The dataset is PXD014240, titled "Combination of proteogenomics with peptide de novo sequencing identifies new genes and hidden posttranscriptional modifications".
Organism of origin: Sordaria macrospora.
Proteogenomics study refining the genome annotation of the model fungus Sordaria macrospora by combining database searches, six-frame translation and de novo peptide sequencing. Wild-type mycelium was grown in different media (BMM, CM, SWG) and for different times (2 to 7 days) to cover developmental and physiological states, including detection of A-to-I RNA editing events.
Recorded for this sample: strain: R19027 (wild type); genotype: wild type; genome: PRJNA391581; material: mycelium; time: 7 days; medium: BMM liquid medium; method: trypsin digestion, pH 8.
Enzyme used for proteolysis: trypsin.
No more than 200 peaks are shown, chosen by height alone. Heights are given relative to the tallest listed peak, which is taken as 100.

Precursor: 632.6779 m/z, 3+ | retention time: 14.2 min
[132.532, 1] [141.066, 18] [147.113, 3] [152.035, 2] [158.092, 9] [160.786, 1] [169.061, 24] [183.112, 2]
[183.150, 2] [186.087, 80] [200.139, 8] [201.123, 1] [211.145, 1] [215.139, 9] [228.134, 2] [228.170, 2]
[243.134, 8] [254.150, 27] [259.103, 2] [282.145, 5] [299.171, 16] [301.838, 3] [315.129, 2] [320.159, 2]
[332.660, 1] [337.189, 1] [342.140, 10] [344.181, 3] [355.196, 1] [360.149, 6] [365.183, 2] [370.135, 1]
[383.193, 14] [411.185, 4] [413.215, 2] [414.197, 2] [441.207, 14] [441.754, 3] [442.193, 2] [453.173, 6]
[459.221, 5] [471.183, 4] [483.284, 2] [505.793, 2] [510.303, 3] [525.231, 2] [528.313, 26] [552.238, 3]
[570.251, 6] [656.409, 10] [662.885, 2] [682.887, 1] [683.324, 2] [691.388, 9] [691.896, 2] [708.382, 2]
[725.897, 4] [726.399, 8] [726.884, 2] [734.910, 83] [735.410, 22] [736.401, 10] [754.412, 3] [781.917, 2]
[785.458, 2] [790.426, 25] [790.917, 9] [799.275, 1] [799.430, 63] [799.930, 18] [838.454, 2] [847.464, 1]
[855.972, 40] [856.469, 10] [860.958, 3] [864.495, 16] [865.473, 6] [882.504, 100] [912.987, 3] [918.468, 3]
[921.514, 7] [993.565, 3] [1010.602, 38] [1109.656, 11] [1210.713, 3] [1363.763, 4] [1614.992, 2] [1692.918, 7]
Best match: ANLESGNTVKPEKPNGIK [very high]
Calculated mass: 1895.0112 Da
Explained intensity: 78%
Bond coverage: 13 of 17
Protein match: UDP-N-acetylglucosamine diphosphorylase (SMACR_12608, A0A8S9A7S6)
Residues the ladder does not order: T8-V9, P14-I17
Peak annotations: 147.113 = y1 | 158.092 = a2 | 169.061 = b2-NH3 | 183.112 = internal TV-H2O | 186.087 = b2 | 200.139 = internal NL-CO | 201.123 = internal TV | 215.139 = internal LE-CO | 228.134 = internal NL | 228.170 = internal VK | 243.134 = internal LE | 259.103 = internal SGN | 282.145 = b3-NH3 | 299.171 = b3 | 337.189 = internal KPE-H2O | 355.196 = internal KPE | 360.149 = internal SGNT | 411.185 = b4-NH3 | 441.754 = y8²⁺ | 528.313 = y5 | 656.409 = y6 | 662.885 = y12²⁺ | 682.887 = y13-NH3²⁺ | 691.388 = y13²⁺ | 691.896 = y13²⁺ M+1 | 725.897 = y14-H2O²⁺ | 726.399 = y14-NH3²⁺ | 734.910 = y14²⁺ | 735.410 = y14²⁺ M+1 | 785.458 = y7 | 790.426 = y15-H2O²⁺ | 790.917 = y15-NH3²⁺ | 799.430 = y15²⁺ | 799.930 = y15²⁺ M+1 | 847.464 = y16-NH3²⁺ | 855.972 = y16²⁺ | 856.469 = y16²⁺ M+1 | 864.495 = y8-H2O | 865.473 = y8-NH3 | 882.504 = y8 | 912.987 = y17²⁺ | 993.565 = y9-NH3 | 1010.602 = y9 | 1210.713 = y11 | 1363.763 = y13-H2O | 1692.918 = y16-H2O